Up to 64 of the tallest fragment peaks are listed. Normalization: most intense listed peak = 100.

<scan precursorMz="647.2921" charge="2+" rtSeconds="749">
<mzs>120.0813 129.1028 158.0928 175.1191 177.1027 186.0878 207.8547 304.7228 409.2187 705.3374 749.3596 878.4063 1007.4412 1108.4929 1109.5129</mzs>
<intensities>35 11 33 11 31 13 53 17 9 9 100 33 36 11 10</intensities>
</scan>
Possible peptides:
- NATEEPNEYAR (high, 99%)
Calculated monoisotopic mass: 1292.5633 Da | Mass error: +4.9 ppm | Matched intensity: 60% | Bonds covered: 6 of 10 | Species: Homo sapiens
Identified fragments: y6 749.36, y8 1007.44, a2 158.09, y7 878.41, b2 186.09, y9 1108.49, y1 175.12, y3 409.22

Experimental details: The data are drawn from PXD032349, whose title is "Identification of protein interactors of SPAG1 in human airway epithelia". The material is from Homo sapiens. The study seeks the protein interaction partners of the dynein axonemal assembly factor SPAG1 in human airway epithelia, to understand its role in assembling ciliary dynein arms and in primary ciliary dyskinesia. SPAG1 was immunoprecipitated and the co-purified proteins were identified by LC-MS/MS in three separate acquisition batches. For digestion, trypsin was used. Peptides were fragmented with HCD and the spectra were recorded on Q Exactive HF.